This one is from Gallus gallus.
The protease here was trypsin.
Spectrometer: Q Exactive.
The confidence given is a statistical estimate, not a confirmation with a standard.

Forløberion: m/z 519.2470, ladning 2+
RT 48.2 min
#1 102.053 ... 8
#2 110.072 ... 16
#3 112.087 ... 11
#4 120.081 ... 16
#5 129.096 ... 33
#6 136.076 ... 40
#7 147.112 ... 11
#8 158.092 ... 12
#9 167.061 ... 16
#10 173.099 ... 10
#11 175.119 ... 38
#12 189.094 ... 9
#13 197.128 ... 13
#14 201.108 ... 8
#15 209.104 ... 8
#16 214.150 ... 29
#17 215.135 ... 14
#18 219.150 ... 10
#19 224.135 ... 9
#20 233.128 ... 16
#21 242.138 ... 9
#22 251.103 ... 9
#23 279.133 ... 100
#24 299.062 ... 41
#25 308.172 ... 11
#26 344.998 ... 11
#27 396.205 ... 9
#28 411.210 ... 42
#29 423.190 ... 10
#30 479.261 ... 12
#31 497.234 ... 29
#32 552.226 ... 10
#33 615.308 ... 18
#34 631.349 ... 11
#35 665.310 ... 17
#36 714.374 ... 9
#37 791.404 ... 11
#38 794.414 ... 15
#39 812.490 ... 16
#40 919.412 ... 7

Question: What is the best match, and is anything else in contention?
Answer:
  TDRLEVC(+45.99)R, 0.99

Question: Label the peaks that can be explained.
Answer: 175.119 y1 | 423.190 y3 | 552.226 y4 | 665.310 y5 | 411.210 y6^2 | 615.308 b5 | 714.374 b6 | 158.092 y1-NH3 | 919.412 y7-NH3 | 102.053 immonium E | 112.087 immonium R-NH3

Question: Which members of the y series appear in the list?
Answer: y1, y3, y4, y5 and y6.

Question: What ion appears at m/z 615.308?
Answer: That peak, m/z 615.308, is b5: the first 5 residues (TDRLE), charge 1+.

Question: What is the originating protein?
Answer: Muscleblind-like protein 1 (MBNL1, Q5ZKW9), residues 178 to 185.

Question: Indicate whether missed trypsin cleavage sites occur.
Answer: Yes, 1: after R3.